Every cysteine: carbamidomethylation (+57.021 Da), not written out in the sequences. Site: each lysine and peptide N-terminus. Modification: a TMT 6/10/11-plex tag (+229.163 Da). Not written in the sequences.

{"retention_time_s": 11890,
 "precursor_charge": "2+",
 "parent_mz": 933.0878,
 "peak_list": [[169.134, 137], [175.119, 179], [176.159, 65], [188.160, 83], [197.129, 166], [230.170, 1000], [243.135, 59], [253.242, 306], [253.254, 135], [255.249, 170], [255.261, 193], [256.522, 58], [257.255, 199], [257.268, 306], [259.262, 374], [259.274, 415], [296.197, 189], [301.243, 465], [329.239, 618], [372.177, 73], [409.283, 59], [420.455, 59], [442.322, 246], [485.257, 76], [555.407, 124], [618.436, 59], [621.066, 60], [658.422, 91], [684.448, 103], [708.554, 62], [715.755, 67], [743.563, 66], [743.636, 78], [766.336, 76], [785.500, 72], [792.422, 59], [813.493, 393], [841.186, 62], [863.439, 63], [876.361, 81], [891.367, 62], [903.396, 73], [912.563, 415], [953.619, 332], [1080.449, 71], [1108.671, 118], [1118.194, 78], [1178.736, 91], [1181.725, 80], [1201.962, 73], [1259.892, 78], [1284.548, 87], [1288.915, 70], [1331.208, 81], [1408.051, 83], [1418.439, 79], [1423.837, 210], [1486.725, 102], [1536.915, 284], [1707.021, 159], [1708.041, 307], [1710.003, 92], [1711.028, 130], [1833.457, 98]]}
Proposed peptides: {"VIIEEVPVVLVTLGR": "very high"}
Modifications: only the fixed ones
Share of listed intensity explained: 45%
Bond coverage: 9 of 14
From protein: Pseudouridylate synthase / pseudouridine kinase (MGAL_10B065941, A0A8B6EIR6)
Protein positions: 510-524
Species: Mytilus galloprovincialis
Order taken from the database: P7-V8, L10-G14
Annotated peaks: 175.119 y1; 230.170 intact tag; 296.197 int(VPV); 301.243 a1; 329.239 b1; 372.177 int(IEE); 409.283 int(PVVL); 442.322 b2; 485.257 int(IIEE); 555.407 b3; 658.422 y6; 684.448 b4; 785.500 a5; 813.493 b5; 912.563 b6; 953.619 y9; 1108.671 b8; 1181.725 y11

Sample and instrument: The sample is from Mytilus galloprovincialis. Sample details: material: oocytes; multiplexed conditions: seawater control, DMSO 1.5 M, ethylene glycol 1.5 M, each cryoprotectant with flash freezing or monitored slow freezing; fraction: 6. Enzyme: trypsin. Instrument used: LTQ Orbitrap Elite.